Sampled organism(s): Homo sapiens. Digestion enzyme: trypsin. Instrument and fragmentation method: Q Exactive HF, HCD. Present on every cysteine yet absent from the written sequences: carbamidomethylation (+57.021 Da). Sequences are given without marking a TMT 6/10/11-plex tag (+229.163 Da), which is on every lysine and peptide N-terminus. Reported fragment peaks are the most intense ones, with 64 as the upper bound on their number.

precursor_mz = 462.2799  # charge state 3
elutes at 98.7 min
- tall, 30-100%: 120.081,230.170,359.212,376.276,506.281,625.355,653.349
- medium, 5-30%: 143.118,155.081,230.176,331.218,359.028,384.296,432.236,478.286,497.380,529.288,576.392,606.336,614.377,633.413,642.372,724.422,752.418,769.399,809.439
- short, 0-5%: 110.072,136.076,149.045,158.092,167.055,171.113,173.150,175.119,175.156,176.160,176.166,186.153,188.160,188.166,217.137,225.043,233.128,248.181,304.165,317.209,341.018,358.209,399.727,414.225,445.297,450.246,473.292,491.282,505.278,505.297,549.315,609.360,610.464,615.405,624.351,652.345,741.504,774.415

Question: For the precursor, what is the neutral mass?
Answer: Using (m/z − 1.00728) × 3, the mass is 1383.818 Da.

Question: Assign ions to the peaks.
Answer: 120.081 immonium F, 143.118 internal GL-CO, 171.113 internal GL, 230.170 cleaved tag, 304.165 internal FVG, 317.209 y4^2, 331.218 a1, 359.212 b1, 376.276 y1, 445.297 y2-H2O, 478.286 a2, 505.297 y7-NH3^2, 506.281 b2, 576.392 y3, 615.405 y4-H2O, 625.355 a3, 633.413 y4, 653.349 b3, 724.422 a4, 752.418 b4, 809.439 b5

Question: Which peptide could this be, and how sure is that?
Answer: EFFVGLSK
Est. probability: 99%

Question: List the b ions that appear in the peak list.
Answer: b1, b2, b3, b4 and b5.

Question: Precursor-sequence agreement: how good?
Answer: theoretical_mz=462.2795; error=+0.8 ppm.

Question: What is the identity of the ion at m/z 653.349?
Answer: m/z 653.349 corresponds to b3, i.e. the first 3 residues (EFF), charge 1+.